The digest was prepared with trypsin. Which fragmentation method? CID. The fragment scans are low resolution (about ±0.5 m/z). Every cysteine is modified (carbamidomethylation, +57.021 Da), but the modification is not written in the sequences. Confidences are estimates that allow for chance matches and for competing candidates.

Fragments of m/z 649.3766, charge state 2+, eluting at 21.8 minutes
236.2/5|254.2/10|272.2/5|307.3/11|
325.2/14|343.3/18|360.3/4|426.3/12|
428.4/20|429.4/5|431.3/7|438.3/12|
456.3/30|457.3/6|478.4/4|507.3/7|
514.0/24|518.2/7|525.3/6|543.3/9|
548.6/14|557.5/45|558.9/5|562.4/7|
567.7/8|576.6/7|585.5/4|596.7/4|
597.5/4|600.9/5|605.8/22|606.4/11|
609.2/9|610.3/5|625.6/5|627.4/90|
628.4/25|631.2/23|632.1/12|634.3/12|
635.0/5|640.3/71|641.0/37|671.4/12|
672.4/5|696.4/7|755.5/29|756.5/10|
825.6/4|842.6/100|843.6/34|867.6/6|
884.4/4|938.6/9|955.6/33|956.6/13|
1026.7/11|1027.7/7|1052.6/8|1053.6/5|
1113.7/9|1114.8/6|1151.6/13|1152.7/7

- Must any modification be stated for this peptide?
  No modification to report.

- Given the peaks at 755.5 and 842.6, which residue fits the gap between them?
  A residue mass of 87.0, that of serine (S), matches the observed gap of 87.1.

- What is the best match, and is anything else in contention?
  1) SPSAISKPVANVK (prob. 99%)

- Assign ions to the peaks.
  m/z 842.6: y8
m/z 627.4: y6
m/z 640.3: precursor-H2O++
m/z 557.5: y11++
m/z 843.6: y8 isotope
m/z 955.6: y9
m/z 456.3: b5
m/z 755.5: y7
m/z 628.4: y6 isotope
m/z 514.0: y10++
m/z 428.4: a5
m/z 343.3: b4
m/z 325.2: b4-H2O
m/z 548.6: y11-H2O++
m/z 956.6: y9 isotope
m/z 1151.6: b12
m/z 671.4: b7
m/z 438.3: b5-H2O
m/z 1026.7: y10
m/z 756.5: y7 isotope
m/z 254.2: b3-H2O
m/z 938.6: b10
m/z 1113.7: y11
m/z 543.3: b6
m/z 1052.6: b11
m/z 431.3: y4
m/z 1152.7: b12 isotope
m/z 1027.7: y10 isotope
m/z 1114.8: y11 isotope
m/z 457.3: b5 isotope
m/z 525.3: b6-H2O
m/z 867.6: b9
m/z 272.2: b3
m/z 1053.6: b11 isotope
m/z 672.4: b7 isotope
m/z 478.4: y9++
m/z 360.3: y3
m/z 825.6: y8-NH3

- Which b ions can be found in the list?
  b3, b4, b5, b6, b7, b9, b10, b11 and b12.

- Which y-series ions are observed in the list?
  y3, y4, y6, y7, y8, y9, y10 and y11.

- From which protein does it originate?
  Microtubule-associated protein RP/EB family member 3 (CGI_10003169, K1QJL6), residues 246 to 258; number of other genes with the same peptide: 6.